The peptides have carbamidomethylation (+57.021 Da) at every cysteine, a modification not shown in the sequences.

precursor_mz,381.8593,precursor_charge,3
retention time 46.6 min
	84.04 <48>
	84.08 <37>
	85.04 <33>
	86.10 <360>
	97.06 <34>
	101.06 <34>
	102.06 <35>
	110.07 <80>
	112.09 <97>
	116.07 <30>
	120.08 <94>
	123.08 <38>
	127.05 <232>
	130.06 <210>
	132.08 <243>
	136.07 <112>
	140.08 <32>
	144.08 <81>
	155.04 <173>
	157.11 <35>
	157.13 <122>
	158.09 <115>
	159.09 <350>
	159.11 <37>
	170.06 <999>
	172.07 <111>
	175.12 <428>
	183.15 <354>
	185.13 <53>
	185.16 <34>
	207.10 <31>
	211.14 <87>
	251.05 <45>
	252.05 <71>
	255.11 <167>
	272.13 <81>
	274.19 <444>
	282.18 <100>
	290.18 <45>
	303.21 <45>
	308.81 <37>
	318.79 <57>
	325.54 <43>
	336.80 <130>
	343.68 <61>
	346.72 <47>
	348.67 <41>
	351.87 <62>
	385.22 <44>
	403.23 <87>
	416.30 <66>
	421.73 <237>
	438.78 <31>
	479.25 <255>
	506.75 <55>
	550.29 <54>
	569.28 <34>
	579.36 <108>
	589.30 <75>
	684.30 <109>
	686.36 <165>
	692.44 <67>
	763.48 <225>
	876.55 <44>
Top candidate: WDRPWEVR - almost certain
Modified residues: none
Calculated monoisotopic mass: 1142.5621 Da
Intensity explained: 32%
Cleavages seen: 7 of 7
Protein: Lipoprotein (NITMOv2_1120, A0A0K2G9A4)
Taxon: Nitrospira moscoviensis
Explained peaks: y1 (175.12) | y2 (274.19) | y3 (403.23) | y4 (589.30) | y5 (686.36) | y5^2 (343.68) | y6^2 (421.73) | y7^2 (479.25) | y1-H2O (157.11) | y1-NH3 (158.09) | y3-H2O (385.22) | int RPWE (569.28) | E-H2O immonium (84.04) | E immonium (102.06) | R-NH3 immonium (112.09) | W immonium (159.09)

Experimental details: The sample comes from Nitrospira moscoviensis. The sample: run type: fraction series; strain: M-1; genome: NZ_CP011801.1; material: cells; medium: NOB mineral salts medium with nitrite; setting: membrane bioreactor, steady state; extract: soluble protein fraction, high pH reversed-phase fractionated; fraction: high pH fraction 6. Proteolysis was carried out with trypsin. MS/MS acquired on Q Exactive.